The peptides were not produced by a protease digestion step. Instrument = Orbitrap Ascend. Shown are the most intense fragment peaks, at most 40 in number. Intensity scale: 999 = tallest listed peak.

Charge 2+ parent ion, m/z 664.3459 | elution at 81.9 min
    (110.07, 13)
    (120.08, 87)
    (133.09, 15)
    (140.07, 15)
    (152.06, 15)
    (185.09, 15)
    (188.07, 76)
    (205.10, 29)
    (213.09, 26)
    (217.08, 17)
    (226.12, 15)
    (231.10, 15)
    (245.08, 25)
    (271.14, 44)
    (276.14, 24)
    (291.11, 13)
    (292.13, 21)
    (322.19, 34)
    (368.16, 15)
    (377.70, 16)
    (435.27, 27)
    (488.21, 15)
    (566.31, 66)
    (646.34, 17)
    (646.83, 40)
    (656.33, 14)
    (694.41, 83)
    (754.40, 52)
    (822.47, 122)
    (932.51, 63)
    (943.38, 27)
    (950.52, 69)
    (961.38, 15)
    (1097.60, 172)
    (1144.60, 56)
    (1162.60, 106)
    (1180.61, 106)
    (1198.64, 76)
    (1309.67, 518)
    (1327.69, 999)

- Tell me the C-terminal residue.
  Phenylalanine, F.

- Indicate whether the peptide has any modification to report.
  The answer is no.

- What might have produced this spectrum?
    ETFQQKMLRF [99%]

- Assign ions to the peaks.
  1327.69 [precursor]; 1097.60 [y8]; 822.47 [y6]; 1162.60 [b9]; 120.08 [F immonium]; 694.41 [y5]; 1198.64 [y9]; 950.52 [y7]; 566.31 [y4]; 1144.60 [b9-H2O]; 322.19 [y2]; 435.27 [y3]; 213.09 [b2-H2O]; 488.21 [b4-H2O]; 231.10 [b2]

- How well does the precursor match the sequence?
  Referenced to the computed m/z of 664.3450, the error is +1.4 ppm.

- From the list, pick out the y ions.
  y2, y3, y4, y5, y6, y7, y8 and y9.

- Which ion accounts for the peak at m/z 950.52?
  m/z 950.52 is assigned as y7, that is, the last 7 residues (QQKMLRF), charge 1+.